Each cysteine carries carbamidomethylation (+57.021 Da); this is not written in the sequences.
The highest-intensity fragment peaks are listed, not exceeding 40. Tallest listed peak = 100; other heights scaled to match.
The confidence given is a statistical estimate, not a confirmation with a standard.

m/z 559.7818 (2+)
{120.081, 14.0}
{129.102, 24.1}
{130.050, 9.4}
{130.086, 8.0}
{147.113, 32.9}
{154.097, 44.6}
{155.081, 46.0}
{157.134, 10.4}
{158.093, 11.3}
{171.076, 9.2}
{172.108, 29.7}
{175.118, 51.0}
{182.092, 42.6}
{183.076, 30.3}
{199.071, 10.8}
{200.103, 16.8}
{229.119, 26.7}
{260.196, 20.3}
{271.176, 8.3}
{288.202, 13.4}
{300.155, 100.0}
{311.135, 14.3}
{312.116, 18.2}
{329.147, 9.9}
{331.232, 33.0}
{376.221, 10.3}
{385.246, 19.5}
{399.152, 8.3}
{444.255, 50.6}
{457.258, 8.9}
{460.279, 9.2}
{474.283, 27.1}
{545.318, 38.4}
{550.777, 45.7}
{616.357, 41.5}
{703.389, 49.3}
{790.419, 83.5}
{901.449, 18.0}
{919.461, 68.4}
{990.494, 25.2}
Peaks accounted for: 158.09 [y1-NH3] | 172.11 [a2] | 175.12 [y1] | 182.09 [b2-H2O] | 183.08 [b2-NH3] | 200.10 [b2] | 271.18 [y2-NH3] | 288.20 [y2] | 311.14 [b3-H2O] | 312.12 [b3-NH3] | 329.15 [b3] | 399.15 [b4-NH3] | 457.26 [y3-NH3] | 474.28 [y3] | 545.32 [y4] | 550.78 [precursor-H2O++] | 616.36 [y5] | 703.39 [y6] | 790.42 [y7] | 901.45 [y8-H2O] | 919.46 [y8] | 990.49 [y9]
Likeliest peptide: QAESSAAWLR
How sure: 0.99
Also possible: none
Chemical formula: C48H75N15O16
Monoisotopic mass: 1117.5516 Da
Precursor mass error: -2.3 ppm
Bond coverage: 9 of 9
Residues the ladder does not order: none

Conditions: Sample: Cupriavidus metallidurans CH34. Conditions of this sample: medium: Tris-buffered mineral salt medium with sodium gluconate. Proteolysis: trypsin. Note that the data were acquired on Orbitrap Exploris 480 with HCD fragmentation.